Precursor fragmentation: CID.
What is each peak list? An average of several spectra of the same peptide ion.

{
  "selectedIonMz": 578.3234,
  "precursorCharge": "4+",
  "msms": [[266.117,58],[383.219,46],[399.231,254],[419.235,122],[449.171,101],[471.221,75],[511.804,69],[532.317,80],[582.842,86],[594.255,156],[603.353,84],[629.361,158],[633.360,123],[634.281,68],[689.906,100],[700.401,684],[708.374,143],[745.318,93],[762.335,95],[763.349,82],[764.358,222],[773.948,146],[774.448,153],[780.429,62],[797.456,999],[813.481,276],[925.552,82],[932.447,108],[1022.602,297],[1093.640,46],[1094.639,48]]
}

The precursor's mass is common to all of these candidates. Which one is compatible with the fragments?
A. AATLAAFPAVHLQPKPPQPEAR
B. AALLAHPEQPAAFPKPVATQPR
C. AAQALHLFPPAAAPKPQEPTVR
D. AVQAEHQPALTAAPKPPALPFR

Candidate D.

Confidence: almost certain, 99%
Peak assignments: {"266.117": "int(HQ)", "383.219": "int(PALT)", "399.231": "y7^2", "419.235": "y3", "511.804": "y9^2", "532.317": "y4", "582.842": "y11^2", "603.353": "y5", "633.360": "y12^2", "689.906": "y13^2", "700.401": "y6", "764.358": "b7", "773.948": "y15^2", "774.448": "y15^2 iso1", "780.429": "y7-NH3", "797.456": "y7", "925.552": "y8", "932.447": "b9", "1022.602": "y9", "1093.640": "y10", "1094.639": "y10 iso1"}